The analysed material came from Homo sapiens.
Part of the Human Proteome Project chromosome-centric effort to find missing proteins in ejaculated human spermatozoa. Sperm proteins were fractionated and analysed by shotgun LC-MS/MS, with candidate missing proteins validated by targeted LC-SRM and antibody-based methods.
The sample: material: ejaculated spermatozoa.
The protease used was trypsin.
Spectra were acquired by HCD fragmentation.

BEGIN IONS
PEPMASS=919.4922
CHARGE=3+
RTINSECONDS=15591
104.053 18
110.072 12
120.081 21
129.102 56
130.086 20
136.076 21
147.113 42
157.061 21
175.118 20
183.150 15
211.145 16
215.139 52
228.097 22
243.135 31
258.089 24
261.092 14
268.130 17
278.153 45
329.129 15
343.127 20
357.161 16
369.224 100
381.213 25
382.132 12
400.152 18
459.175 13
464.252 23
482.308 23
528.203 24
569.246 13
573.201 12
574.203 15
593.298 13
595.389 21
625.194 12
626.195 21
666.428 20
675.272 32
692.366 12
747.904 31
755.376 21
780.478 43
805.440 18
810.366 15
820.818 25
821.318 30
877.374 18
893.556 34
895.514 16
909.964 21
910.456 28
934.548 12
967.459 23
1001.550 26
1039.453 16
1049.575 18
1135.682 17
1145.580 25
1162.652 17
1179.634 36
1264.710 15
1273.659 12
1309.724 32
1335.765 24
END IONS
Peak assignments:
369.224 → y3
780.478 → y7
1179.634 → y21^2+
893.556 → y8
1001.550 → y18^2+
381.213 → b4-18
1335.765 → y12
967.459 → b9
482.308 → y4
755.376 → b7
595.389 → y5
175.118 → y1
666.428 → y6
1135.682 → y10
895.514 → y16^2+
211.145 → b2
357.161 → int. PC[Carbamidomethyl]V
1264.710 → y11
183.150 → a2
1273.659 → y23^2+
ID: LPSTPC[Carbamidomethyl]VPDPTKQAEEILNAILPPR 99%
Monoisotopic mass: 2755.4579 Da | Share of listed intensity explained: 35% | Bonds covered: 14 of 24 | Protein match: Axonemal dynein light intermediate polypeptide 1 (DNALI1, O14645) | Measured neutral mass: 2755.455 Da | Order not fixed by the main ion series: L1-P2, S3-T4, P5-V7, P8-D9, P10-Q13, E16-I17